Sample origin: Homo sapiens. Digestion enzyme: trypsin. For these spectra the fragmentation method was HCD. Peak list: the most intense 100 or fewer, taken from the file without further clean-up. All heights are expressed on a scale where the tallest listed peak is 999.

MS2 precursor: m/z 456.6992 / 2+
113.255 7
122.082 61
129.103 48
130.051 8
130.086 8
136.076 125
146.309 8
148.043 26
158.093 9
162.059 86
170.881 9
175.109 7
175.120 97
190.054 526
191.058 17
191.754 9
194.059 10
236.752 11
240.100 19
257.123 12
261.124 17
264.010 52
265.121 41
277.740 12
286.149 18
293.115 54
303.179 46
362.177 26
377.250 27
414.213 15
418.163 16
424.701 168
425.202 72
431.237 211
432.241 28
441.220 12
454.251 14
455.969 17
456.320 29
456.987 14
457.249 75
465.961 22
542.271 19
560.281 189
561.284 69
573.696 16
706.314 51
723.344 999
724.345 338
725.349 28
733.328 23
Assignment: [Acetyl]-M[Oxidation]YEQQR (99%)
Calculated monoisotopic mass: 911.3807 Da; Precursor error: +3.4 ppm; Matched intensity: 85%; Bonds covered: 5 of 5; Protein match: Charged multivesicular body protein 5 (CHMP5, Q9NZZ3); Protein positions: 74-79; Taxon: Homo sapiens; Neutral mass: 911.384 Da
Annotation:
* 175.120 = y1
* 303.179 = y2
* 431.237 = y3
* 560.281 = y4
* 723.344 = y5
* 362.177 = y5^2
* 190.054 = b1
* 158.093 = y1-NH3
* 286.149 = y2-NH3
* 414.213 = y3-NH3
* 542.271 = y4-H2O
* 706.314 = y5-NH3
* 418.163 = b3-CH4SO
* 162.059 = a1
* 424.701 = p-CH4SO^2
* 257.123 = int(QQ)
* 265.121 = int(YE-CO)
* 293.115 = int(YE)
* 136.076 = imm(Y)
* 191.058 = b1 M+1
* 425.202 = p-CH4SO^2 M+1
* 432.241 = y3 M+1
* 561.284 = y4 M+1
* 724.345 = y5 M+1
* 725.349 = y5 M+2